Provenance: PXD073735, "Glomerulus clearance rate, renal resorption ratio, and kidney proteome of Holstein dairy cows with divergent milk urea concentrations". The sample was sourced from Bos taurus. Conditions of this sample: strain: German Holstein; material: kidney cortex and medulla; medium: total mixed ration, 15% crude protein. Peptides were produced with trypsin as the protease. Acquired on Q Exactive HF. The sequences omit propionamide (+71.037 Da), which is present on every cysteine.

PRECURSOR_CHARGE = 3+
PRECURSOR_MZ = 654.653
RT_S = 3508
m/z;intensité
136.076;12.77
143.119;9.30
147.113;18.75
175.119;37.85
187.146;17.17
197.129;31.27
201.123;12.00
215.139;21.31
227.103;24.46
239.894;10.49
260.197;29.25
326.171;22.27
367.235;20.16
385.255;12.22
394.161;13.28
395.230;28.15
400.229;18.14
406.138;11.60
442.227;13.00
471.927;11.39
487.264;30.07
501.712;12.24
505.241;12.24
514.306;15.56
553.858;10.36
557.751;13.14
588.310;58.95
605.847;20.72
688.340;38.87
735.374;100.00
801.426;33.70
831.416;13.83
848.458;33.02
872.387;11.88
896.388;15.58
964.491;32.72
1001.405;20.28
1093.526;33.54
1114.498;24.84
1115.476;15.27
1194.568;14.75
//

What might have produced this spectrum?
DGQGRPESCLLFTSPQR - 99%

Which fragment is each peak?
| m/z | ion |
|---|---|
| 175.12 | y1 |
| 400.23 | y3 |
| 487.26 | y4 |
| 588.31 | y5 |
| 735.37 | y6 |
| 848.46 | y7 |
| 831.42 | y14 2+ |
| 1001.41 | b9 |
| 1114.50 | b10 |
| 557.75 | b10 2+ |

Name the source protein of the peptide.
Solute carrier family 22 member 6 (SLC22A6, Q864Z3), residues 70 to 86; it is shared, with other genes numbering 1.

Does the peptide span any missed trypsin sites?
No.

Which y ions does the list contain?
y1, y3, y4, y5, y6, y7 and y14.

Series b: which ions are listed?
b9 and b10.